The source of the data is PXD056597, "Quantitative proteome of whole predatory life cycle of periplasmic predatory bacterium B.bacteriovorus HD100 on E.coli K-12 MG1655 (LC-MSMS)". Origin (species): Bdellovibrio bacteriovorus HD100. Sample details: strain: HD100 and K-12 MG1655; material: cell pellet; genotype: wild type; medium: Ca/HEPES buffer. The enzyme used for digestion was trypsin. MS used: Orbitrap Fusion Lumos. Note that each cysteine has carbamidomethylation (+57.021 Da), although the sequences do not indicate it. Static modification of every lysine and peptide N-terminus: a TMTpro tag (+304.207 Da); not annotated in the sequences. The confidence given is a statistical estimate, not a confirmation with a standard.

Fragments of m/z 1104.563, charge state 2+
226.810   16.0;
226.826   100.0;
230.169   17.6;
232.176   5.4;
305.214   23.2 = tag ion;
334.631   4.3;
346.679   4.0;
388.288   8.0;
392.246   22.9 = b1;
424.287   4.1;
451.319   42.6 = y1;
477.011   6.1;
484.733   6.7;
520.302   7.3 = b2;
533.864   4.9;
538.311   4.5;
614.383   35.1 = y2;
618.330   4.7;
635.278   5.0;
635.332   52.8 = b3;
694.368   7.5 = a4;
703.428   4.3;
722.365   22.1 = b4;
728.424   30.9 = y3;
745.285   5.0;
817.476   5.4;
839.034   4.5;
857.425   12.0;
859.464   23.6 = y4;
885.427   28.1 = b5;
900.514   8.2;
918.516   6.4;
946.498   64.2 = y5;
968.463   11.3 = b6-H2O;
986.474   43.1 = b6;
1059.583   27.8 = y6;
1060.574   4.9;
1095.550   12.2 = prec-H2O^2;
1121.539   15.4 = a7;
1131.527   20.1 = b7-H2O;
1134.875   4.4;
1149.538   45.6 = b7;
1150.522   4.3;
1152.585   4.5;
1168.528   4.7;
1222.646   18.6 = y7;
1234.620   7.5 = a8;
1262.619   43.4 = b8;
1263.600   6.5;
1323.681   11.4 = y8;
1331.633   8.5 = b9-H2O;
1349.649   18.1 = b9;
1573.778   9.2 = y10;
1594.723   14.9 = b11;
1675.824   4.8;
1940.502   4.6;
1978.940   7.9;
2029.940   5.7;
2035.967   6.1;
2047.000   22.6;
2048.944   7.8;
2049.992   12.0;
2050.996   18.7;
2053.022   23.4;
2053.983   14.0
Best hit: SQDSYTYISMNYK
How sure: 99%
Molecular formula: C86[13C]14H152N18[15N]4O31S
Intensity explained: 63%
Backbone bonds with an ion: 12 of 12
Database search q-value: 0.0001
From protein: Uncharacterized protein (Bd2359, Q6MKM9)
Organism: Bdellovibrio bacteriovorus
Measured neutral mass: 2207.111 Da
Residues the ladder does not order: none